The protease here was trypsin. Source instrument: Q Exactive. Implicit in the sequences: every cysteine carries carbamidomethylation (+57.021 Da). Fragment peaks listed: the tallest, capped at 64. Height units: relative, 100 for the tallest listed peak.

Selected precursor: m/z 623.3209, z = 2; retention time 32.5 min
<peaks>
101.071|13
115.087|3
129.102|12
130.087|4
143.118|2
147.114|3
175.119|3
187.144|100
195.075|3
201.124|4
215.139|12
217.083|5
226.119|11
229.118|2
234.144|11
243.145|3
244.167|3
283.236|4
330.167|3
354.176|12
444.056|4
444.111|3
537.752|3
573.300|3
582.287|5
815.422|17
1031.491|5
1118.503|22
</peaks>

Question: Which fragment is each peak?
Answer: {"101.071": "Imm-Q", "129.102": "y1-H2O", "130.087": "y1-NH3", "147.114": "y1", "187.144": "a2", "201.124": "internal-ID-CO", "215.139": "b2", "217.083": "internal-DT", "226.119": "internal-PQ", "229.118": "internal-ID", "234.144": "y2", "330.167": "b3", "354.176": "internal-PQQ", "582.287": "internal-PQQLD", "815.422": "y7", "1031.491": "y9"}

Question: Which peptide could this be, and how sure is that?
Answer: {"TIDTPQQLDSK": 0.99}

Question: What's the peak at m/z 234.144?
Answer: mz=234.144; ion=y2; description=the last 2 residues (SK), charge 1+

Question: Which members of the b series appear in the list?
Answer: b2 and b3.

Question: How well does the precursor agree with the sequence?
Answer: Calculated m/z 623.3197 implies an error of +1.9 ppm.

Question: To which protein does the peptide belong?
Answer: Uncharacterized protein (FUT82_15435, A0A0B7GUU1, Treponema phagedenis), residues 252 to 262.